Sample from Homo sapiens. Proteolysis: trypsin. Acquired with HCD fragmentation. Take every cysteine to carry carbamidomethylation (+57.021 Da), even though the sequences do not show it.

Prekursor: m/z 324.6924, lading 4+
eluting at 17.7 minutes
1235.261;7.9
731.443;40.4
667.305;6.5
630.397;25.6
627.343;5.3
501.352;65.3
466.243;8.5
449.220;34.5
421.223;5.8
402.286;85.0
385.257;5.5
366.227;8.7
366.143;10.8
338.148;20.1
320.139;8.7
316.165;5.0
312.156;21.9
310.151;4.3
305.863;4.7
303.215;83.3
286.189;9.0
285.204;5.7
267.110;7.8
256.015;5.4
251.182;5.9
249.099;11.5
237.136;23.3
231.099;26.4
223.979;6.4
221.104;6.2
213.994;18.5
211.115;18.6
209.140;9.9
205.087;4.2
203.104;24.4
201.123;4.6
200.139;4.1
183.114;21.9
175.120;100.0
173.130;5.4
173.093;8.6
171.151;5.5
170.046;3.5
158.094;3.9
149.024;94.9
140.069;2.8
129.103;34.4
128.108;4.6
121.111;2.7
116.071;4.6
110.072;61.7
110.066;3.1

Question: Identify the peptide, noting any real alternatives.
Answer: KAEHVTEVVKR
Reliability: 99%

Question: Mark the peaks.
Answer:
imm(H) 110.072
y1-NH3 158.094
int. VT-CO 173.130
y1 175.120
b2-NH3 183.114
b2 200.139
int. VT 201.123
int. TE-CO 203.104
int. HV-CO 209.140
int. TE 231.099
int. HV 237.136
int. EH-H2O 249.099
y4^2+ 251.182
int. EH 267.110
y2-H2O 285.204
y2-NH3 286.189
y2 303.215
b3-NH3 312.156
int. AEH-H2O 320.139
int. AEH 338.148
y6^2+ 366.227
y3-NH3 385.257
y3 402.286
b4-NH3 449.220
b4 466.243
y4 501.352
y5 630.397
y6 731.443